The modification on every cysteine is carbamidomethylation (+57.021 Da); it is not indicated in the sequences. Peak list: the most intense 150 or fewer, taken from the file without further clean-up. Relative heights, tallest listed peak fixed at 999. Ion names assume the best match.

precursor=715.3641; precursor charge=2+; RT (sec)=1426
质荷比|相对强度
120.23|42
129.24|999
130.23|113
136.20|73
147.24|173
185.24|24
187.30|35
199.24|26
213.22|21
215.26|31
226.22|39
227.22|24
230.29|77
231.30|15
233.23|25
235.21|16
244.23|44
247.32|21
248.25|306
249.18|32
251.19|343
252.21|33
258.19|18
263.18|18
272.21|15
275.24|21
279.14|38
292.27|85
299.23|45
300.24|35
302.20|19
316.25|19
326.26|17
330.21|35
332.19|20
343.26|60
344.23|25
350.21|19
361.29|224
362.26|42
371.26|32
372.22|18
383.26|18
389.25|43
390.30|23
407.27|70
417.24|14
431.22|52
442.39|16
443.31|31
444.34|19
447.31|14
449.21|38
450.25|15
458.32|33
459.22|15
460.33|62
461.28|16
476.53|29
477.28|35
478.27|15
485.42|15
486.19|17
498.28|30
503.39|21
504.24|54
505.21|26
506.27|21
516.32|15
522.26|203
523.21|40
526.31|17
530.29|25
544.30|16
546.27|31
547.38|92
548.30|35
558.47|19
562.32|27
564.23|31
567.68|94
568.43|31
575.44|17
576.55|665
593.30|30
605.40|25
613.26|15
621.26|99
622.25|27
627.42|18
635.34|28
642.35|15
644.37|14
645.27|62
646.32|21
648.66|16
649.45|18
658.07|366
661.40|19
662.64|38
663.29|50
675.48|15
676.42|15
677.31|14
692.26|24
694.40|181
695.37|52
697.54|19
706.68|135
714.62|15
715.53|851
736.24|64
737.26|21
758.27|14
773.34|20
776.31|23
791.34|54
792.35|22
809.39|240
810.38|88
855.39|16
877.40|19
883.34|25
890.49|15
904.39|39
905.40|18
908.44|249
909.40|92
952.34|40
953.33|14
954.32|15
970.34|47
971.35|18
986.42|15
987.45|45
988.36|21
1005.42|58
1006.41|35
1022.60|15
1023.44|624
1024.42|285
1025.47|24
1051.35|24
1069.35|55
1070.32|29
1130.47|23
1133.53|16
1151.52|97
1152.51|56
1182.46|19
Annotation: y_1 +K 147.24, y_2 +T 248.25, y_3 +L 361.29, y_4 +V 460.33, y_5 +S 547.38, y_6 +F 694.40, y_7 +D 809.39, y_8 +V 908.44, y_9 +D 1023.44, y_10 +K 1151.52, y_10++ 576.55, y_11++ +Y 658.07, b_2 +DY 279.14, b_3 +K 407.27, b_4 +D 522.26, b_5 +V 621.26, b_6 +D 736.24, b_7 +F 883.34, b_8 +S 970.34, b_9 +V 1069.35, y_1-H2O 129.24, y_3-H2O 343.26, y_4-NH3 443.31, y_5-NH3 530.29, y_7-H2O 791.34, y_9-H2O 1005.42, b_3-H2O 389.25, b_4-H2O 504.24, b_8-H2O 952.34, a_2 251.19, a_5 593.30, precursor-H2O++ 706.68, Imm-Y 136.20, y_3 iso1 362.26, y_4 iso1 461.28, b_4 iso1 523.21, y_5 iso1 548.30, b_5 iso1 622.25, y_6 iso1 695.37, b_6 iso1 737.26, y_7 iso1 810.38, y_8 iso1 909.40, b_8 iso1 971.35, y_9 iso1 1024.42, b_9 iso1 1070.32, y_10 iso1 1152.51
Best hit: DYKDVDFSVLTK (prob. 99%)
Modifications: none
Molecular formula: C65H100N14O22
Precursor mass error: -0.0 ppm
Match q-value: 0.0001
Protein match: Uncharacterized protein, isoform D (Dmel\CG31974, M9PDQ9)
Taxon: Drosophila melanogaster
Order taken from the database: none

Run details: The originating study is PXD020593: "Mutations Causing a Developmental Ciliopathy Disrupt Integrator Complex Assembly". Species listed for the study: Drosophila melanogaster and Homo sapiens. Recorded for this sample: strain: S2. The digestion used trypsin. What were the spectra measured on? Orbitrap Fusion. The fragment scans are low resolution (about ±0.5 m/z).